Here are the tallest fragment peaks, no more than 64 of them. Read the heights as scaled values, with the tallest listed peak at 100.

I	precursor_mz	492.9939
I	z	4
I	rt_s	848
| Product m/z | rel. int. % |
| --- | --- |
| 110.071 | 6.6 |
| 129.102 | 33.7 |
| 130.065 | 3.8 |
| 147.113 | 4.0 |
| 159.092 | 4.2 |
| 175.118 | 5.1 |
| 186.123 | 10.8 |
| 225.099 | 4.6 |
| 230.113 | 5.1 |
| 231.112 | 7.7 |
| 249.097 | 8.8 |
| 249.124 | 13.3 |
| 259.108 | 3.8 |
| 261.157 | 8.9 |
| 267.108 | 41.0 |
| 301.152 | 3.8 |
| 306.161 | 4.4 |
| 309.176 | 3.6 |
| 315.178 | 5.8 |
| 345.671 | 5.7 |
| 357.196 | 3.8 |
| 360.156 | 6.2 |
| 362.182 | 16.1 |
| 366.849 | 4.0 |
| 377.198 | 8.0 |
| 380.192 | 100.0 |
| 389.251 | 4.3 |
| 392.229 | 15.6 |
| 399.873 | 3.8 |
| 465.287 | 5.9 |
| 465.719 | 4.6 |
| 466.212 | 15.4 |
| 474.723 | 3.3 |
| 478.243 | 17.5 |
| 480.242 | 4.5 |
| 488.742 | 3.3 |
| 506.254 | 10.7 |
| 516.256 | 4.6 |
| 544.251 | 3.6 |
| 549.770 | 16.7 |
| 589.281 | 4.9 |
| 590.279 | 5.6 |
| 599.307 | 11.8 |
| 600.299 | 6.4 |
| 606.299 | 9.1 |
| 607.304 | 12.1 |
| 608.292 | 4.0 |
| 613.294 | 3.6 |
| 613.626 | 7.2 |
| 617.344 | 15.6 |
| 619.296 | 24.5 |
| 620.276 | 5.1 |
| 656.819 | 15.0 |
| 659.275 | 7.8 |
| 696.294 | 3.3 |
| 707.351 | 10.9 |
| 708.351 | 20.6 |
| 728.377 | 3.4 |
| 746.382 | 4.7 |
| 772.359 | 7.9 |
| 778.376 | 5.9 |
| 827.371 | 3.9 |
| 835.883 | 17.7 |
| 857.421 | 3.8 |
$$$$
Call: LGKDGWDVSHQEPMKNK 0.99
Modifications: none
Monoisotopic mass: 1967.9523 Da
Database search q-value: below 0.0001
Protein: Non-specific serine/threonine protein kinase (Amuc_1769, B2UMN1)
Residues: 485-501
Species: Akkermansia muciniphila
Order taken from the database: G5-W6, H10-Q11, P13-M14
What each peak is: 147.11: y(1); 261.16: y(2); 389.25: y(3); 617.34: y(5); 309.18: y(5)++; 746.38: y(6); 506.25: y(8)++; 549.77: y(9)++; 366.85: y(9)+++; 599.31: y(10)++; 399.87: y(10)+++; 656.82: y(11)++; 778.38: y(13)++; 835.88: y(14)++; 600.30: y(15)+++; 619.30: y(16)+++; 772.36: b(7); 608.29: b(16)+++; 129.10: y(1)-H2O; 728.38: y(6)-H2O; 857.42: y(7)-NH3; 827.37: y(14)-NH3++; 488.74: precursor-NH3++++; 301.15: int GKD; 357.20: int PMK; 110.07: immonium H; 159.09: immonium W
Likely co-fragmented peptide: EFTQTAMR, charge 2, m/z 492.23; its peaks: 175.12: y(1); 306.16: y(2); 377.20: y(3); 478.24: y(4); 606.30: y(5); 707.35: y(6)

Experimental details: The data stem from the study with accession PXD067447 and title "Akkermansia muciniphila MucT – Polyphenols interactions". The analysed material came from Akkermansia muciniphila ATCC BAA-835. Cell pellets lysed by sonication in Tris buffer, proteins reduced, alkylated and trypsin digested; peptides analysed by nanoLC-MS/MS on an nLC1000 with an Orbitrap Exploris 480. Proteolysis was carried out with trypsin. Run on Orbitrap Exploris 480, fragmented with HCD.